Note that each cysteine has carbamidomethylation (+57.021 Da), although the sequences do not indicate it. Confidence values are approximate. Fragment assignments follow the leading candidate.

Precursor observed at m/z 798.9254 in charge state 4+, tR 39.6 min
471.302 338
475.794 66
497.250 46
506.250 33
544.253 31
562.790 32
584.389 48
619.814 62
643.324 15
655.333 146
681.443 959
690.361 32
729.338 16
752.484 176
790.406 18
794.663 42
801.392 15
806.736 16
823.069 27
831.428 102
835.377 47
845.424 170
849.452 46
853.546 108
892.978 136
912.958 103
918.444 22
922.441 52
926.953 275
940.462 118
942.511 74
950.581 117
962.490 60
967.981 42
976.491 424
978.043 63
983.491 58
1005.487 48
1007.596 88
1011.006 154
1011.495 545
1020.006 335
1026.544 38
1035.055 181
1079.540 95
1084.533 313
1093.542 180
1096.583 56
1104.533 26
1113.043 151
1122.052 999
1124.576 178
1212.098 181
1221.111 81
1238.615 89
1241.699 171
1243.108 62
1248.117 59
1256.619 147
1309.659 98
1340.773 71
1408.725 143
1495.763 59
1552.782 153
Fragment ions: 471.302 y4, 584.389 y5 +I, 681.443 y6 +P, 752.484 y7 +A, 950.581 y9 +PT, 475.794 y9++, 1007.596 y10 +G, 1241.699 y12 +SF, 1340.773 y13 +V, 892.978 y17++, 942.511 y18++ +V, 1035.055 y20++ +NA, 690.361 b6, 940.462 b8 +YS, 1011.495 b9 +A, 506.250 b9++, 1124.576 b10 +L, 562.790 b10++, 1238.615 b11 +N, 619.814 b11++, 1309.659 b12 +A, 655.333 b12++, 1408.725 b13 +V, 1495.763 b14 +S, 1552.782 b15 +G, 845.424 b16++ +H, 926.953 b17++ +Y, 976.491 b18++ +V, 1020.006 b19++ +S, 1093.542 b20++ +F, 1122.052 b21++ +G, 1221.111 b23++ +PT, 1256.619 b24++ +A, 1026.544 y20-NH3++, 922.441 b8-H2O, 497.250 b9-H2O++, 918.444 b17-NH3++, 967.981 b18-NH3++, 1011.006 b19-H2O++, 1084.533 b20-H2O++, 1113.043 b21-H2O++, 1212.098 b23-H2O++, 1248.117 b24-NH3++, 983.491 a9, 1096.583 a10, 794.663 prec-NH3++++
Top hit: ASFRDIYSALNAVSGHYVSFGPTAPIPAKR
Posterior probability: 0.99
Modifications: none
Molecular formula: C146H222N40O41
Calculated monoisotopic mass: 3191.6516 Da
Precursor error: +6.5 ppm
Bonds covered: 19 of 29
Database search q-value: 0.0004
Measured neutral mass: 3191.672 Da
Residues whose order the peaks leave open: A1-I6, Y7-S8, P22-T23, P27-R30

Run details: The sample under study is from Arabidopsis thaliana. Conditions of this sample: strain: Col-0; time: 2.5 weeks growth; medium: soil, 16 hour photoperiod. Proteolysis was carried out with trypsin. Acquisition was done on Q Exactive.